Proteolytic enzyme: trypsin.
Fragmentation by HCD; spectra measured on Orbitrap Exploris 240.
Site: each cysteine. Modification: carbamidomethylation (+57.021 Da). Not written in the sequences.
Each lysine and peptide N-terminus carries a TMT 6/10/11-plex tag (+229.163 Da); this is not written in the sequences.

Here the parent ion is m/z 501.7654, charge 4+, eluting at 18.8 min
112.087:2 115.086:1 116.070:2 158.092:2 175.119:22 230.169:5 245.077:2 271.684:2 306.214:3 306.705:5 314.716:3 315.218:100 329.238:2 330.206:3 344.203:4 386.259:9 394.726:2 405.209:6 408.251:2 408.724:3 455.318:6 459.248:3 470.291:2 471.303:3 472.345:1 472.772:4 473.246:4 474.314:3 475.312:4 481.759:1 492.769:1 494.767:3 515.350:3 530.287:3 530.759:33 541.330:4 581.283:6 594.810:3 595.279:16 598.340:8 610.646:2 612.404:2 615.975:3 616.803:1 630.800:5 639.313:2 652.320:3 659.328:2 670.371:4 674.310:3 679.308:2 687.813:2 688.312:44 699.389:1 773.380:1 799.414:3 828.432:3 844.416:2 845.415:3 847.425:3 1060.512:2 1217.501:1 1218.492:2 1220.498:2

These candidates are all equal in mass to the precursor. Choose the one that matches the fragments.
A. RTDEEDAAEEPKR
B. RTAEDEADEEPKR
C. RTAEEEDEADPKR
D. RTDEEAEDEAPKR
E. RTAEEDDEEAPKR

C: RTAEEEDEADPKR. Matched b and y ions per candidate: 4 for A, 6 for B, 16 for C, 7 for D and 8 for E.

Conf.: very high
Ion assignments:
- 112.087: imm(R-NH3)
- 158.092: y1-NH3
- 175.119: y1
- 230.169: intact tag
- 245.077: int ED
- 306.705: y3-NH3(2+)
- 315.218: y3(2+)
- 344.203: b4(2+)
- 408.251: y5(2+)
- 408.724: b5(2+)
- 455.318: int PK
- 470.291: b2-NH3
- 472.772: y6(2+)
- 473.246: b6(2+)
- 515.350: y2-NH3
- 530.287: y7(2+)
- 530.759: b7(2+)
- 541.330: b3-NH3
- 594.810: y8(2+)
- 595.279: b8(2+)
- 610.646: b12(3+)
- 612.404: y3-NH3
- 630.800: b9(2+)
- 659.328: y9(2+)
- 670.371: b4-NH3
- 679.308: b10-H2O(2+)
- 688.312: b10(2+)
- 799.414: b5-NH3
- 1060.512: b7